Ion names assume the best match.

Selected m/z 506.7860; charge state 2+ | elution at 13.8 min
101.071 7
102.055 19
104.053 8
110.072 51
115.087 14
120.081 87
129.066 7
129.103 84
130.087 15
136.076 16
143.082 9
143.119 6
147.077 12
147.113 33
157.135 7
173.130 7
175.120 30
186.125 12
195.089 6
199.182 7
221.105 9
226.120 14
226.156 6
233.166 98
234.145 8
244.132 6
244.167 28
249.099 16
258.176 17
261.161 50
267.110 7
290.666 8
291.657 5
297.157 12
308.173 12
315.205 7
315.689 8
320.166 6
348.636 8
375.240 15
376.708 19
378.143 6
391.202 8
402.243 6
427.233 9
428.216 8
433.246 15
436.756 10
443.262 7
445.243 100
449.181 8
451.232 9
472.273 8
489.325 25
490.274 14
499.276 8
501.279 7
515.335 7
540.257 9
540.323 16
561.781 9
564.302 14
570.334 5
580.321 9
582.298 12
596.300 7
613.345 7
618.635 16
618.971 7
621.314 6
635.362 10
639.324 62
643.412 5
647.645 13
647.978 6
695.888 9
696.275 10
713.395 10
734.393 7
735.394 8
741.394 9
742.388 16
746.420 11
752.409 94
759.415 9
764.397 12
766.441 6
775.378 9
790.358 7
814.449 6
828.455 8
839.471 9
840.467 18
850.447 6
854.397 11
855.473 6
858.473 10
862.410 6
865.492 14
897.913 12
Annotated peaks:
147.113 y1 +K
234.145 y2 +S
445.243 y4 +PN
582.298 y5 +H
291.657 y5++
639.324 y6 +G
320.166 y6++
752.409 y7 +I
376.708 y7++
865.492 y8 +L
433.246 y8++
261.161 b2 +FL
129.103 y1-H2O
130.087 y1-NH3
427.233 y4-H2O
428.216 y4-NH3
621.314 y6-H2O
734.393 y7-H2O
233.166 a2
195.089 GH internal
308.173 IGH internal
110.072 imm(H)
120.081 imm(F)
ID: FLIGHPNSK
Est. probability: 0.99
Alternative assignments: none
Modifications: none; Molecular formula: C47H73N13O12; Mass error: +7.2 ppm; Cleavages seen: 7 of 8; Protein: Glycosyl transferase, group 1 (MMP1293, Q6LXQ6); Protein positions: 233-241; Protein's organism: Methanococcus maripaludis; Precursor neutral mass: 1011.557 Da

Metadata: The study's record names Nitratidesulfovibrio vulgaris str. Hildenborough and Methanococcus maripaludis S2. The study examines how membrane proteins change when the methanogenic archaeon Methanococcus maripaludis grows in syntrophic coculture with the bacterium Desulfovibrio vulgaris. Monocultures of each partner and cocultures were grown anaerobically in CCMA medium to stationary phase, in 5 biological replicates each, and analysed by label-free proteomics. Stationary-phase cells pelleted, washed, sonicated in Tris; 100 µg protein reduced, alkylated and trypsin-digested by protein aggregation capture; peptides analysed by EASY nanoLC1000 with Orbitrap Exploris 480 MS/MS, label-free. Conditions of this sample: material: whole cells; medium: CCMA medium, anaerobic, 37 °C; time: stationary phase. Protease for the digest: trypsin. Setup: Orbitrap Exploris 480, HCD.